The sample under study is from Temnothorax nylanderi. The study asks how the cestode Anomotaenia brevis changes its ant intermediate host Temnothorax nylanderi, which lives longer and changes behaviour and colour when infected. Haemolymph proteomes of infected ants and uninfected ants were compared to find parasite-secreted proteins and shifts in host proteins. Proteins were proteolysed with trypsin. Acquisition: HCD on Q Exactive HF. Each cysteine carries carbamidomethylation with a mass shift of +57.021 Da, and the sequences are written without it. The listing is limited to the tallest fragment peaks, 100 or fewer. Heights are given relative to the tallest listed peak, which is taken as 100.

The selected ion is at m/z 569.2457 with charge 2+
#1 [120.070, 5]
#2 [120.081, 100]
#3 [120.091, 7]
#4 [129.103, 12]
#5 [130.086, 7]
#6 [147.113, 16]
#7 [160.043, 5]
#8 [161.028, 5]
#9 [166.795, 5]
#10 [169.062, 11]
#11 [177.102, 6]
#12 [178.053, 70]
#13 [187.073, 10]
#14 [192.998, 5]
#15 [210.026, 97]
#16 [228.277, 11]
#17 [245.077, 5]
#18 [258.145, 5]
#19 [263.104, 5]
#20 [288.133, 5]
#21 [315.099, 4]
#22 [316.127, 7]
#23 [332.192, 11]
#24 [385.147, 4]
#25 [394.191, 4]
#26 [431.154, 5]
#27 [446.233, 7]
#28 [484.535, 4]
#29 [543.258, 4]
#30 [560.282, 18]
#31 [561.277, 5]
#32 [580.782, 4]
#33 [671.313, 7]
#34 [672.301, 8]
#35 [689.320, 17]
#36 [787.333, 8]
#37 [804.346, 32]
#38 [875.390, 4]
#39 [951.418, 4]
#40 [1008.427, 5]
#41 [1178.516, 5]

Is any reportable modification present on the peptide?
Negative.

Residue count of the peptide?
10 residues in total.

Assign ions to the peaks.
{"147.11": "y1 +K", "332.19": "y3 +GQ", "446.23": "y4 +N", "560.28": "y5 +N", "689.32": "y6 +E", "804.35": "y7 +D", "951.42": "y8 +F", "1008.43": "y9 +G", "187.07": "b2 +EG", "129.10": "y1-H2O", "130.09": "y1-NH3", "258.15": "y2-NH3", "543.26": "y5-NH3", "671.31": "y6-H2O", "672.30": "y6-NH3", "787.33": "y7-NH3", "169.06": "b2-H2O", "316.13": "b3-H2O", "431.15": "b4-H2O", "245.08": "internal-DE", "263.10": "internal-FD", "120.08": "imm(F)"}

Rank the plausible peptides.
EGFDENNGQK
Chance of being right: 0.99

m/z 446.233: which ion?
The ion observed at m/z 446.233 is y4. It represents the last 4 residues (NGQK), charge 1+.

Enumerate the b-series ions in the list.
b2.

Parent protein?
Vitellogenin-3-like (LOC112462905, A0A6J1QVR6, Temnothorax curvispinosus), residues 342 to 351; the same sequence is also encoded elsewhere (other genes: 1).

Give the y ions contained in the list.
y1, y3, y4, y5, y6, y7, y8 and y9.